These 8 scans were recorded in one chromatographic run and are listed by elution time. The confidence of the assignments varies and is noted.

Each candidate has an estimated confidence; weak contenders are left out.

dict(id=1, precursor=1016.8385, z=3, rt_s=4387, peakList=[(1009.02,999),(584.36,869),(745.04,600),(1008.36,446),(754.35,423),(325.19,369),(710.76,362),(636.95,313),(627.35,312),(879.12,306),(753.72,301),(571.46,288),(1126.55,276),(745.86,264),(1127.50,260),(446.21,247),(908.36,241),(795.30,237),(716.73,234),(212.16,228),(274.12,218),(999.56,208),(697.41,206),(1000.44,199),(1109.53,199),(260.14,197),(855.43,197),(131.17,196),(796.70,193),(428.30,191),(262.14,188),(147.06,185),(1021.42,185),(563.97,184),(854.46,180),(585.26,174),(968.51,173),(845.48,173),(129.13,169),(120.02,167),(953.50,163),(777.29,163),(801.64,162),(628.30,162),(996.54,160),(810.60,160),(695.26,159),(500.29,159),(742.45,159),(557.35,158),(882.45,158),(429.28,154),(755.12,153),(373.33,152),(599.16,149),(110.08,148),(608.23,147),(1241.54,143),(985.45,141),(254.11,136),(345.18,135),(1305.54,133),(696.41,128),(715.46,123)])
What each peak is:
| m/z | ion |
|---|---|
| 147.06 | y1 +K |
| 131.17 | y2^2 +N |
| 627.35 | y5 +RPL |
| 742.45 | y6 +D |
| 855.43 | y7 +L |
| 428.30 | y7^2 |
| 968.51 | y8 +L |
| 1126.55 | y10 +GT |
| 1241.54 | y11 +N[Deamidated] |
| 715.46 | y13^2 +ST |
| 274.12 | b2 +LC[Carbamidomethyl] |
| 345.18 | b3 +A |
| 571.46 | b9^2 |
| 710.76 | b11^2 +MF |
| 753.72 | b12^2 +S |
| 810.60 | b13^2 +I |
| 129.13 | y1-H2O |
| 1109.53 | y10-NH3 |
| 446.21 | a4 |
| 636.95 | b10^2 or y17^3 |
| 110.08 | imm(H) |
| 120.02 | imm(F) |
| 628.30 | y5 isotope |
Rank 1: LC[Carbamidomethyl]AEHNRPYMFSISTN[Deamidated]GTLLDRPLNK, probability 75%; else LC[Carbamidomethyl]AEHN[Deamidated]RPYMFSISTNGTLLDRPLNK, probability 20%

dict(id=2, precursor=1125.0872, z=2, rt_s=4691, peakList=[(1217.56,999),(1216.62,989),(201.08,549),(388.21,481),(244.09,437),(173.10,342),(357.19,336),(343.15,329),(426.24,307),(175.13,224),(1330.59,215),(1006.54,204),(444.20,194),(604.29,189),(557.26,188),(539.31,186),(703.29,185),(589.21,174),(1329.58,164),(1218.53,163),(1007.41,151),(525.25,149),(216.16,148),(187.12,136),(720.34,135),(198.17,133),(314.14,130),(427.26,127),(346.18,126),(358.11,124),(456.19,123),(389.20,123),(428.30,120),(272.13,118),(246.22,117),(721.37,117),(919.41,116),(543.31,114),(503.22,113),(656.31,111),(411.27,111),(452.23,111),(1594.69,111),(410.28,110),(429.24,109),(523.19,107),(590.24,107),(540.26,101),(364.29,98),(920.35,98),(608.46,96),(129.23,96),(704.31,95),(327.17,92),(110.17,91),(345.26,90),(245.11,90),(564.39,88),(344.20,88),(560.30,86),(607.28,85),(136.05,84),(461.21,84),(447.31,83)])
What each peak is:
| m/z | ion |
|---|---|
| 175.13 | y1 +R |
| 388.21 | y3 +VN |
| 503.22 | y4 +D |
| 604.29 | y5 +T |
| 703.29 | y6 +V |
| 919.41 | y8 +SE |
| 1006.54 | y9 +S |
| 560.30 | y10^2 +I |
| 1216.62 | y11 +P |
| 1329.58 | y12 +L |
| 201.08 | b2 +TV |
| 314.14 | b3 +I |
| 557.26 | b5 +NQ[Deamidated] |
| 656.31 | b6 +V |
| 1330.59 | b12 |
| 272.13 | y2-NH3 |
| 410.28 | b4-H2O |
| 411.27 | b4-NH3 |
| 539.31 | b5-H2O |
| 173.10 | a2 |
| 136.05 | imm(Y) |
| 389.20 | y3 isotope |
| 704.31 | y6 isotope |
| 1007.41 | y9 isotope |
Rank 1: TVINQ[Deamidated]VTYLPISSEVTDVNR, probability 70%; else TVIN[Deamidated]QVTYLPISSEVTDVNR, probability 25%

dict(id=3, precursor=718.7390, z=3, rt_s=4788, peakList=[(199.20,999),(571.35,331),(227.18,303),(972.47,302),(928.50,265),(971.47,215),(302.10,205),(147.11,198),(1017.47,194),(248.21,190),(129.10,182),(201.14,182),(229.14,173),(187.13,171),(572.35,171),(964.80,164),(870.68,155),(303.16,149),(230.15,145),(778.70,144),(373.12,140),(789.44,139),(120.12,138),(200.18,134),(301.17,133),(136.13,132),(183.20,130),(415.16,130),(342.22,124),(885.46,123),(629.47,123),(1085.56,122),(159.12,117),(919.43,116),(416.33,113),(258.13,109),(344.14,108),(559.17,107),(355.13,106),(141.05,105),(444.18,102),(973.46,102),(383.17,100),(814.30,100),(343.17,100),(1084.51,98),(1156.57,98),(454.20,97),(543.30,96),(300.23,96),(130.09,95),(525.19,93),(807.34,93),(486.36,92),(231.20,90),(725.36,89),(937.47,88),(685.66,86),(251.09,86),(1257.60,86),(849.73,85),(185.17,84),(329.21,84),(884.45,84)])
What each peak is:
| m/z | ion |
|---|---|
| 147.11 | y1 +K |
| 248.21 | y2 +T |
| 571.35 | y5 +PLI |
| 885.46 | y8 +GQ[Deamidated]K |
| 972.47 | y9 +S |
| 1085.56 | y10 +I |
| 543.30 | y10^2 |
| 1156.57 | y11 +A |
| 1257.60 | y12 +T |
| 629.47 | y12^2 |
| 964.80 | y19^2 |
| 227.18 | b2 +LL |
| 342.22 | b3 +D |
| 129.10 | y1-H2O |
| 199.20 | a2 |
| 973.46 | y9 isotope |
Rank 1: LLDNAAADLTAISGQ[Deamidated]KPLITK, probability 85%; else anything else, probability 15%

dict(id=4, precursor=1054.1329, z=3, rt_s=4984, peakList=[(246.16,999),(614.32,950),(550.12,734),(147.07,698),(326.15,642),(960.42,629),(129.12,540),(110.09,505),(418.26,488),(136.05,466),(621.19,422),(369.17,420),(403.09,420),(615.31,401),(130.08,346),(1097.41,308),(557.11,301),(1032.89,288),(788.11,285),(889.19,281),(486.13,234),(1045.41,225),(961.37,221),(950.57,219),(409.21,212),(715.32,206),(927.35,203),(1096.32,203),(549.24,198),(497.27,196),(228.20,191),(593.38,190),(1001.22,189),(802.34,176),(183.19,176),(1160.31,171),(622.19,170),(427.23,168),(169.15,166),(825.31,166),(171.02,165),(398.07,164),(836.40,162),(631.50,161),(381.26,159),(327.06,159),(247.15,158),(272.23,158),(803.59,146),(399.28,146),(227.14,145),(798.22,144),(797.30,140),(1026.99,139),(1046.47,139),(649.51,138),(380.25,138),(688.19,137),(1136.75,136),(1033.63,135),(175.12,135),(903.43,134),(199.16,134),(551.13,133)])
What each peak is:
| m/z | ion |
|---|---|
| 147.07 | y1 +K |
| 246.16 | y2 +V |
| 418.26 | y4 +GD |
| 614.32 | y6 +PV |
| 715.32 | y7 +T |
| 802.34 | y8 +S |
| 903.43 | y9 +T |
| 960.42 | y10 +G |
| 1097.41 | y11 +H |
| 549.24 | y11^2 |
| 788.11 | y15^2 |
| 950.57 | y18^2 +PID |
| 1001.22 | y19^2 +T |
| 1136.75 | y22^2 +GVD |
| 403.09 | b3 +C[Pyro-carbamidomethyl]MQ |
| 550.12 | b4 +M[Oxidation] |
| 621.19 | b5 +A |
| 889.19 | b7 +MH |
| 1045.41 | b9 +GV |
| 1160.31 | b10 +D |
| 1032.89 | b18^2 |
| 129.12 | y1-H2O |
| 836.40 | y16-H2O^2 |
| 110.09 | imm(H) |
| 136.05 | imm(Y) |
| 551.13 | b4 isotope |
| 615.31 | y6 isotope |
| 622.19 | b5 isotope |
| 961.37 | y10 isotope |
| 1046.47 | b9 isotope |
Rank 1: C[Pyro-carbamidomethyl]MQM[Oxidation]AMHGVDTPIDYLNSHGTSTPVGDVK, probability 70%; else anything else, probability 30%

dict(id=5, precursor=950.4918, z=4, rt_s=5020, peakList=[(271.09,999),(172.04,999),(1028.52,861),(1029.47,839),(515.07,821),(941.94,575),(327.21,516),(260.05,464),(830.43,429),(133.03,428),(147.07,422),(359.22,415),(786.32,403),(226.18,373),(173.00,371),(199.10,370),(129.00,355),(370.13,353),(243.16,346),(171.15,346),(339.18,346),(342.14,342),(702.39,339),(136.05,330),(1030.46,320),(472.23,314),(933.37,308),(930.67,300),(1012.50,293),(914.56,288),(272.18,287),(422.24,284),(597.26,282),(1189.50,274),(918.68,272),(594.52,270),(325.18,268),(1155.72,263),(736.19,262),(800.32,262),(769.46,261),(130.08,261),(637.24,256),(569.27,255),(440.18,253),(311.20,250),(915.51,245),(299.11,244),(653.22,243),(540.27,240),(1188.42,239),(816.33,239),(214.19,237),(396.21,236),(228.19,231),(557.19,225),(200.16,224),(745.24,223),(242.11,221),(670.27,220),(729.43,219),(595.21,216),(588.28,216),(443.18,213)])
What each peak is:
| m/z | ion |
|---|---|
| 147.07 | y1 +K |
| 260.05 | y2 +L |
| 359.22 | y3 +V |
| 472.23 | y4 +I |
| 702.39 | y6 +TE |
| 830.43 | y7 +Q |
| 1028.52 | y9 +PT |
| 745.24 | y13^2 |
| 914.56 | y17^2 |
| 1189.50 | y21^2 |
| 172.04 | b2 +GN |
| 271.09 | b3 +V |
| 370.13 | b4 +V |
| 597.26 | b6 +NL |
| 299.11 | b6^2 |
| 1155.72 | b22^2 |
| 129.00 | y1-H2O |
| 242.11 | y2-H2O |
| 569.27 | a6 |
| 243.16 | a3 or y2-NH3 |
Rank 1: GNVVNLSLGFSHPVDH[Carbamidomethyl]QLPAGITAEC[Carbamidomethyl]PTQTEIVLK, probability 45%; else GNVVNLSLGFSH[Carbamidomethyl]PVDHQLPAGITAEC[Carbamidomethyl]PTQTEIVLK, probability 25%; else anything else, probability 30%

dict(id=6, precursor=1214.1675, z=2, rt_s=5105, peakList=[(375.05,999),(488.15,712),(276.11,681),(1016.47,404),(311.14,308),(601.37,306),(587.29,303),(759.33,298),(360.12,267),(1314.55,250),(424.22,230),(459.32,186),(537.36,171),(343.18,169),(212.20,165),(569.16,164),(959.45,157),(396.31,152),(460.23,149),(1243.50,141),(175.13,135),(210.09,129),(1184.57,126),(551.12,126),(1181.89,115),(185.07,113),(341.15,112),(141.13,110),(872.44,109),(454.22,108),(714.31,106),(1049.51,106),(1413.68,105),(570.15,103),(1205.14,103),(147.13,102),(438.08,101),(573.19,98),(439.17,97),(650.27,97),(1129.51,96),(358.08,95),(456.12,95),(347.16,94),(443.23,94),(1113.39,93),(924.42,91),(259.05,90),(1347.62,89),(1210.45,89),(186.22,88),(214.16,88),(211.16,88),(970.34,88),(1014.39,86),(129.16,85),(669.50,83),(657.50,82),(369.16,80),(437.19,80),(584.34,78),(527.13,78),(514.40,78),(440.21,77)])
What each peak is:
| m/z | ion |
|---|---|
| 147.13 | y1 +K |
| 360.12 | y3 +NV |
| 459.32 | y4 +V |
| 587.29 | y5 +Q |
| 759.33 | y7 +GD |
| 872.44 | y8 +L |
| 959.45 | y9 +S |
| 1016.47 | y10 +G |
| 1129.51 | y11 +L |
| 1243.50 | y12 +N |
| 1314.55 | y13 +A |
| 1413.68 | y14 +V |
| 276.11 | b2 +M[Oxidation]Q |
| 375.05 | b3 +V |
| 488.15 | b4 +I |
| 601.37 | b5 +L |
| 714.31 | b6 +L |
| 1014.39 | b8 +DK[Carbamidomethyl] |
| 1184.57 | b10 +VA |
| 259.05 | b2-NH3 |
| 358.08 | b3-NH3 |
| 584.34 | b5-NH3 |
| 347.16 | a3 |
| 573.19 | a5 |
| 1205.14 | precursor-H2O^2 |
Rank 1: M[Oxidation]QVILLDK[Carbamidomethyl]VANLGSLGDQVNVK, probability 70%; else anything else, probability 30%

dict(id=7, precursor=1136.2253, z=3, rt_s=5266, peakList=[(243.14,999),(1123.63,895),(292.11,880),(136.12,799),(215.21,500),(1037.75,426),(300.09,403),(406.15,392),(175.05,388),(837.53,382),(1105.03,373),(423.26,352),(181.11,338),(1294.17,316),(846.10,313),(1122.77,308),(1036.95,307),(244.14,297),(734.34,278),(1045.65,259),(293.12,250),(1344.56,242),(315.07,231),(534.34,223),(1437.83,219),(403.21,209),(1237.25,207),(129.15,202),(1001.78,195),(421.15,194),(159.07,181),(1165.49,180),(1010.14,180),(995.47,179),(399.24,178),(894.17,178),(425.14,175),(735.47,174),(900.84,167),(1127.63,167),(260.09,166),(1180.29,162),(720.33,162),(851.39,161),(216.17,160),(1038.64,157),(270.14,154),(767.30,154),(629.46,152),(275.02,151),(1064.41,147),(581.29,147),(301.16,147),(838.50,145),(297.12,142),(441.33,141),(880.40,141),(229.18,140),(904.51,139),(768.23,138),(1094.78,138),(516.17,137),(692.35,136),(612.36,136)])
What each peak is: none made
Rank 1: no confident match

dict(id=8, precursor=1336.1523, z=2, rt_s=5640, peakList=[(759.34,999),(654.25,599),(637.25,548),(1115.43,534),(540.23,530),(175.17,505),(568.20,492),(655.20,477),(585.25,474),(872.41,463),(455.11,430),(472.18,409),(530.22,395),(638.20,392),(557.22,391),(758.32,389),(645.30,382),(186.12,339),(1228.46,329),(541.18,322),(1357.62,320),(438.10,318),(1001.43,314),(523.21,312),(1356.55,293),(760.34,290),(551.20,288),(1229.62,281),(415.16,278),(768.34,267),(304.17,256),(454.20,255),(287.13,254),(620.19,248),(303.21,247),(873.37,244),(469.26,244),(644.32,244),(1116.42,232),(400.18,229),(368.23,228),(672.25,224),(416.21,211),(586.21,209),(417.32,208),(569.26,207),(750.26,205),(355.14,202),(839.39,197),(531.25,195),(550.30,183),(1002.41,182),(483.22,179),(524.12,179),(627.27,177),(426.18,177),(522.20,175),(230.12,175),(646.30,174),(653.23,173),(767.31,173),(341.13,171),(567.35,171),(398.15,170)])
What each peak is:
| m/z | ion |
|---|---|
| 175.17 | y1 +R |
| 304.17 | y2 +Q[Deamidated] |
| 531.25 | y4 +NL |
| 645.30 | y5 +N |
| 759.34 | y6 +N |
| 872.41 | y7 +I |
| 1001.43 | y8 +E |
| 1115.43 | y9 +N |
| 1228.46 | y10 +L |
| 1356.55 | y12 +GA |
| 186.12 | b2 +NA |
| 415.16 | b4 +ND |
| 472.18 | b5 +G |
| 585.25 | b6 +I |
| 672.25 | b7 +S |
| 287.13 | y2-NH3 |
| 400.18 | y3-NH3 |
| 627.27 | y5-H2O |
| 398.15 | b4-NH3 |
| 454.20 | b5-H2O |
| 455.11 | b5-NH3 |
| 567.35 | b6-H2O |
| 568.20 | b6-NH3 |
| 654.25 | b7-H2O |
| 767.31 | b8-H2O |
| 768.34 | b8-NH3 |
| 839.39 | b9-NH3 |
| 557.22 | a6 |
| 644.32 | a7 |
| 569.26 | b6-NH3 isotope |
| 586.21 | b6 isotope |
| 646.30 | y5 isotope |
| 760.34 | y6 isotope |
| 873.37 | y7 isotope |
| 1002.41 | y8 isotope |
| 1116.42 | y9 isotope |
| 1229.62 | y10 isotope |
Rank 1: NANDGISIAQTTEGALNEINNNLQ[Deamidated]R, probability 55%; else NANDGISIAQTTEGALNEINN[Deamidated]NLQR, probability 15%; else NANDGISIAQTTEGALNEINNN[Deamidated]LQR, probability 15%; else NANDGISIAQTTEGALNEIN[Deamidated]NNLQR, probability 10%

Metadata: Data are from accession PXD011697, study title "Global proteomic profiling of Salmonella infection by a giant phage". Derived from Salmonella phage SPN3US. Sample conditions: material: cells; medium: M9CA medium with glucose. Enzyme used for proteolysis: trypsin. Mass spectrometer: Orbitrap Fusion Lumos. Low-resolution MS/MS; allow 0.5 m/z on fragment masses.